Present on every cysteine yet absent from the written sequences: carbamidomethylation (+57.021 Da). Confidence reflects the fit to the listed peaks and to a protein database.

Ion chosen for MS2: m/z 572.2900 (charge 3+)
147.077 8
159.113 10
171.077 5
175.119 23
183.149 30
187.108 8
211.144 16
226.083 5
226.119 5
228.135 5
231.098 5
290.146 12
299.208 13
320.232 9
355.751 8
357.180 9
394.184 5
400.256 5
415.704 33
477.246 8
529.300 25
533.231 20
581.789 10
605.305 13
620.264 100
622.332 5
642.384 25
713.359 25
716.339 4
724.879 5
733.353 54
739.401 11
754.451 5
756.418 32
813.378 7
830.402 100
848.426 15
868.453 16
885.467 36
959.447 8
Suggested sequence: KAVTELNEPLSNEDR
Estimated probability: 99%
Alternative assignments: nothing close
Elemental formula: C71H119N21O28; Calculated mass: 1713.8533 Da; Mass error: -3.0 ppm; Matched intensity: 73%; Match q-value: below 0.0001; Taxon: Mus musculus; Residues the ladder does not order: K1-V3, N12-E13
Labelled peaks: 620.26 [y5] | 830.40 [y7] | 733.35 [y6] | 885.47 [b8] | 415.70 [y7++] | 183.15 [internal PL-CO] | 529.30 [b5] | 642.38 [b6] | 175.12 [y1] | 533.23 [y4] | 211.14 [internal PL] | 299.21 [b3] | 290.15 [y2] | 739.40 [b7-NH3] | 357.18 [internal ELN] | 959.45 [y8] | 813.38 [y7-NH3] | 228.14 [internal LN] | 400.26 [b4] | 231.10 [internal TE]

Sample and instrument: The peptides were not produced by a protease digestion step. Data acquired on Q Exactive.